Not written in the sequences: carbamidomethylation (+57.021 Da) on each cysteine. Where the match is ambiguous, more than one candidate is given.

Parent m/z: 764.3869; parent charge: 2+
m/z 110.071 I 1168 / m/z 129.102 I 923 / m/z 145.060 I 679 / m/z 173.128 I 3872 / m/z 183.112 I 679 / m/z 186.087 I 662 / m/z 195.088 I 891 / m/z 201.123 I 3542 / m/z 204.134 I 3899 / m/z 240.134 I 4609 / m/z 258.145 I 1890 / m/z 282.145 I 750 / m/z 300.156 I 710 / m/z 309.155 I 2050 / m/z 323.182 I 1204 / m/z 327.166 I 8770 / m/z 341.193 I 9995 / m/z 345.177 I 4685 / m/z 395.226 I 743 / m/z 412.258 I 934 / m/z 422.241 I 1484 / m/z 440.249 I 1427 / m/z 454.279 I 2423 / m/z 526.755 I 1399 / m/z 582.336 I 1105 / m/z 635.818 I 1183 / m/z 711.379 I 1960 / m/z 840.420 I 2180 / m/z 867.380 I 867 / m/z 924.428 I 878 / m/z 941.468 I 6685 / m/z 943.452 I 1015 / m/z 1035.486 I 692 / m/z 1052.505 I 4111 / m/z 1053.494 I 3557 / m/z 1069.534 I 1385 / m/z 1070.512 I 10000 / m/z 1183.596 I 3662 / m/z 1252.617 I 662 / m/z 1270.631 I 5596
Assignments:
  204.134 y2
  341.193 y3
  454.279 y4
  582.336 y5
  711.379 y6
  840.420 y7
  941.468 y8
  1070.512 y9
  1183.596 y10
  1270.631 y11
  635.818 y11^2+
  145.060 b2
  258.145 b3
  345.177 b4
  129.102 y1-18
  323.182 y3-18
  1052.505 y9-18
  1053.494 y9-17
  526.755 y9-18^2+
  1252.617 y11-18
  240.134 b3-18
  327.166 b4-18
  440.249 b5-18
  173.128 int(SI-28)
  183.112 int(SI-18)
  195.088 int(HG)
  201.123 int(SI)
  110.071 immonium H
Putative peptide: GSISIQ[Deamidated]TEEQIHGK 0.99
PTMs: deamidation on Q6 | Elemental formula: C64H106N18O25 | Calculated mass: 1526.7577 Da | Share of listed intensity explained: 88% | Bond coverage: 11 of 13 | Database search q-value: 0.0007 | Measured neutral mass: 1526.759 Da | Order taken from the database: G1-S2, G13-K14

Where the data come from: The sample material stems from Homo sapiens. Proteolysis was carried out with trypsin. Note that the instrument was Orbitrap Fusion Lumos.